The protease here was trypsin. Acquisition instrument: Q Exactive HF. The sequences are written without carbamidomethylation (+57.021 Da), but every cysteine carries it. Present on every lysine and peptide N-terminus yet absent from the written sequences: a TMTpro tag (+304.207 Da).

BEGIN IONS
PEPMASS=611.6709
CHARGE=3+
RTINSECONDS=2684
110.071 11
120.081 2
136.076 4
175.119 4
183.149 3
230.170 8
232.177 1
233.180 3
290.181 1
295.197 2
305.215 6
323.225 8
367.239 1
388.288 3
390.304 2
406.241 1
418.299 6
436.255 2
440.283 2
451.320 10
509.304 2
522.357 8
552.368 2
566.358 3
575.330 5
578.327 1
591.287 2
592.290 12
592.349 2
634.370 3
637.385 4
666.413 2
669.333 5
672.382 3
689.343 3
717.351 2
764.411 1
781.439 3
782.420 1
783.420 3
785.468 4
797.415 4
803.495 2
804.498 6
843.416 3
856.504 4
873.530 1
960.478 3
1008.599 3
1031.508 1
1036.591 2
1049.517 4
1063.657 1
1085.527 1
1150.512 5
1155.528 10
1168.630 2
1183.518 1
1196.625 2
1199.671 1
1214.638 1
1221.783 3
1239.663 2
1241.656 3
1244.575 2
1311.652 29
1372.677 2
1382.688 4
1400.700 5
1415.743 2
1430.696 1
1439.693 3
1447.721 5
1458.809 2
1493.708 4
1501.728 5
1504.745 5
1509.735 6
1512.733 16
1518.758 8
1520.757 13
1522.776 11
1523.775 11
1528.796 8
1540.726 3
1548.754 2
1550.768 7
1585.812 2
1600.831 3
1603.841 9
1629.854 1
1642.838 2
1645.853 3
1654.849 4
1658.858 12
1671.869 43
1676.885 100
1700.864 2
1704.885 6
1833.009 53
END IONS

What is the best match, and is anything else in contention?
MRPLAYCDAK - 0.99

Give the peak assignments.
136.076 (Imm-Y), 305.215 (whole tag), 436.255 (b1), 451.320 (y1), 522.357 (y2), 575.330 (b2-NH3), 637.385 (y3), 672.382 (b3-NH3), 785.468 (b4-NH3), 797.415 (y4), 856.504 (b5-NH3), 873.530 (b5), 960.478 (y5), 1008.599 (a6), 1031.508 (y6), 1036.591 (b6), 1168.630 (a7), 1196.625 (b7), 1241.656 (y8), 1311.652 (b8), 1382.688 (b9), 1833.009 (p)

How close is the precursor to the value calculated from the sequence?
The error is -1.4 ppm, given a calculated m/z of 611.6717.

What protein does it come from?
Annexin A6 (Anxa6, P48037), residues 90 to 99 (not unique: other genes encoding it, 1).

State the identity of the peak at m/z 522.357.
Ion y2 is the peak at m/z 522.357: the last 2 residues (AK), charge 1+.